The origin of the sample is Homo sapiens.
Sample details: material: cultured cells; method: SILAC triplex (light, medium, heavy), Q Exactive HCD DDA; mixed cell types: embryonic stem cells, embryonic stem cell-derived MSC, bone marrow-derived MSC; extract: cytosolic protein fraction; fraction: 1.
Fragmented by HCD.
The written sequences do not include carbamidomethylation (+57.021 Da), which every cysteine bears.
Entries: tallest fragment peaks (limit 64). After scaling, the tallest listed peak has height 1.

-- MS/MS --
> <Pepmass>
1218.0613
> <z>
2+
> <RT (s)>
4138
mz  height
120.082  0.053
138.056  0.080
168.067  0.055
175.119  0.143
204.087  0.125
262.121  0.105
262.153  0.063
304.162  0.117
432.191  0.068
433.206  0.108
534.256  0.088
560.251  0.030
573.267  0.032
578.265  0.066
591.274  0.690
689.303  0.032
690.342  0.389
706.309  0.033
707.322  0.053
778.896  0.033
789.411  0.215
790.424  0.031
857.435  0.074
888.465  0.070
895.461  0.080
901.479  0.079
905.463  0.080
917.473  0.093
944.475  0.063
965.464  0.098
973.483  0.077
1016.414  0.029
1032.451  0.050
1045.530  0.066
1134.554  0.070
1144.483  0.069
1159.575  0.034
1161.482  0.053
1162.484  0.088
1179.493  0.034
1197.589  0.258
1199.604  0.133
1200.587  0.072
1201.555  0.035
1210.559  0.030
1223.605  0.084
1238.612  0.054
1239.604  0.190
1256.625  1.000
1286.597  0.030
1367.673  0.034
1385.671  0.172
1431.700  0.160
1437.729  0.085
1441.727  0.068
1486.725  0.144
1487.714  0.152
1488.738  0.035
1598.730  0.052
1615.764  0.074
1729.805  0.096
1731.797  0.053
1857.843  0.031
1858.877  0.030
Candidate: FNSTQQNETEPNQQVVGTEER (99%)
Modifications: none
Formula: C99H155N31O41
Error: +3.4 ppm
Backbone bonds with an ion: 17 of 20
Source protein: E3 ubiquitin-protein ligase HUWE1 (HUWE1, Q7Z6Z7)
Observed mass: 2434.108 Da
Interpreted peaks:
m/z 175.119: y_1
m/z 304.162: y_2
m/z 433.206: y_3
m/z 534.256: y_4
m/z 591.274: y_5
m/z 690.342: y_6
m/z 789.411: y_7
m/z 917.473: y_8
m/z 1045.530: y_9
m/z 1159.575: y_10
m/z 1256.625: y_11
m/z 1385.671: y_12
m/z 1486.725: y_13
m/z 1615.764: y_14
m/z 1729.805: y_15
m/z 1857.843: y_16
m/z 262.121: b_2
m/z 578.265: b_5
m/z 706.309: b_6
m/z 1179.493: b_10
m/z 573.267: y_5-H2O
m/z 1238.612: y_11-H2O
m/z 1239.604: y_11-NH3
m/z 1367.673: y_12-H2O
m/z 1598.730: y_14-NH3
m/z 432.191: b_4-H2O
m/z 560.251: b_5-H2O
m/z 1032.451: b_9-H2O
m/z 1161.482: b_10-H2O
m/z 120.082: immonium F